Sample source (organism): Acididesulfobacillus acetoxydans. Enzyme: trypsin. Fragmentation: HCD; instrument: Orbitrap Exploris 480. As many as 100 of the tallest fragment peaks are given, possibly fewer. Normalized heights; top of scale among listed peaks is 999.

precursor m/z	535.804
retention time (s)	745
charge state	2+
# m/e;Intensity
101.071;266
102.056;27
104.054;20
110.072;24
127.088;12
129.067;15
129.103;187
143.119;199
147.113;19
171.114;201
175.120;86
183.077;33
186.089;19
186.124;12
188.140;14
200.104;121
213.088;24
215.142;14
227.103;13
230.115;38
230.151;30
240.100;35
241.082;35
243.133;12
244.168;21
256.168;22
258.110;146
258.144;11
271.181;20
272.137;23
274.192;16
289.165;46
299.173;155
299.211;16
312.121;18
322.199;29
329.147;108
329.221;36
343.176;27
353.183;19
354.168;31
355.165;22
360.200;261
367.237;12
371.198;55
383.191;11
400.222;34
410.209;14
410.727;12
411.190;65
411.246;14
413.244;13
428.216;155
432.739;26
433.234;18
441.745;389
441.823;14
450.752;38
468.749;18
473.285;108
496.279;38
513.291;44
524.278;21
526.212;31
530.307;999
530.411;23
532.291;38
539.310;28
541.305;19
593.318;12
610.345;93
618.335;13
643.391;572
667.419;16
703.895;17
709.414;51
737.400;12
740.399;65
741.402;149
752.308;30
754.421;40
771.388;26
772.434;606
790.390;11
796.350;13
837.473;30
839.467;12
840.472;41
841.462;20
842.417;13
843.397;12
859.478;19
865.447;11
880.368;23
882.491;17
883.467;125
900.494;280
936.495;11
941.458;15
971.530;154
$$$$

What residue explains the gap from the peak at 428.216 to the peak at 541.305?
It works out to 113.089, which fits leucine or isoleucine (L/I) (residue mass 113.084).

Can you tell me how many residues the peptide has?
10 amino acid residues.

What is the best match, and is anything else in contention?
VAQEIGIANR, probability 99%

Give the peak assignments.
y5 (530.307), y7 (772.434), y6 (643.391), y8-H2O^2 (441.745), y8 (900.494), immonium Q (101.071), y3 (360.200), b2 (171.114), a2 (143.119), b3 (299.173), b4 (428.216), y9 (971.530), QE internal (258.110), y8-NH3 (883.467), AQ internal (200.104), AQE internal (329.147), y4 (473.285), y1 (175.120), b4-NH3 (411.190), y2 (289.165), y7-H2O (754.421), y8^2 (450.752), QE-CO internal (230.115), QE-H2O internal (240.100), a4 (400.222), y6^2 (322.199), y3-NH3 (343.176), immonium E (102.056), y2-NH3 (272.137), b5-NH3 (524.278), AN internal (186.089), b5 (541.305), y8-H2O (882.491), EI-CO internal (215.142), b4-H2O (410.209), EIGI internal (413.244), EI internal (243.133)

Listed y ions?
y1, y2, y3, y4, y5, y6, y7, y8 and y9.

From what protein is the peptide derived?
Small acid-soluble spore protein, alpha/beta-type, conserved site (DEACI_0850, A0A8S0X0S5), residues 22 to 31.